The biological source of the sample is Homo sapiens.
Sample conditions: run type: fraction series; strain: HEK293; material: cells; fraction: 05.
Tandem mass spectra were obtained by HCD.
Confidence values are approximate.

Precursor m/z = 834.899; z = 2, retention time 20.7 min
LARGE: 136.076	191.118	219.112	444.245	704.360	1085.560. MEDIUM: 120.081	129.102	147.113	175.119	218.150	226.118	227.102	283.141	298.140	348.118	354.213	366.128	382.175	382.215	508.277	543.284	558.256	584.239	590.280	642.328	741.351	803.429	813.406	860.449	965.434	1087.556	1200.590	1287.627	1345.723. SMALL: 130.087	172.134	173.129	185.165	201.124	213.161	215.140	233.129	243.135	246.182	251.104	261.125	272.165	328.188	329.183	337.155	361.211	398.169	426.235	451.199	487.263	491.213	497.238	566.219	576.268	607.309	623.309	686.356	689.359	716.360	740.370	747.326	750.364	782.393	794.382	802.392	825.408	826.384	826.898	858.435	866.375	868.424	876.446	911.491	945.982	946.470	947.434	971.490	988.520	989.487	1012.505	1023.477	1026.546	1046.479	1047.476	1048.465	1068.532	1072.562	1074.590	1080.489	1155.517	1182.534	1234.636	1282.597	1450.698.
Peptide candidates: {"AFYSDPQGVPYPEAK": "very strong, 99%"}
Mods: none
Molecular formula: C78H109N17O24
Share of listed intensity explained: 73%
Bond coverage: 11 of 14
Protein: Heat shock protein 105 kDa (HSPH1, Q92598)
Taxon: Homo sapiens
Observed mass: 1667.783 Da
What each peak is: 120.081 Imm-F; 129.102 y1-18; 130.087 y1-17; 136.076 Imm-Y; 147.113 y1; 191.118 a2; 201.124 y2-17; 218.150 y2; 219.112 b2; 226.118 int PQ; 227.102 int PE; 233.129 int PY-28; 251.104 int YS; 261.125 int PY; 283.141 int PQG; 298.140 int PEA; 329.183 y3-18; 348.118 int YSD-18; 366.128 int YSD; 382.175 b3; 398.169 int FYS; 426.235 y4-18; 444.245 y4; 451.199 b4-18; 543.284 y10^2+; 558.256 int PYPEA; 566.219 b5-18; 584.239 b5; 590.280 y5-17; 607.309 y5; 642.328 int PQGVPY; 686.356 y6-18; 704.360 y6; 803.429 y7; 826.384 prec-17^2+; 860.449 y8; 866.375 b8; 947.434 b9-18; 965.434 b9; 971.490 y9-17; 1068.532 y10-17; 1085.560 y10; 1200.590 y11; 1287.627 y12; 1450.698 y13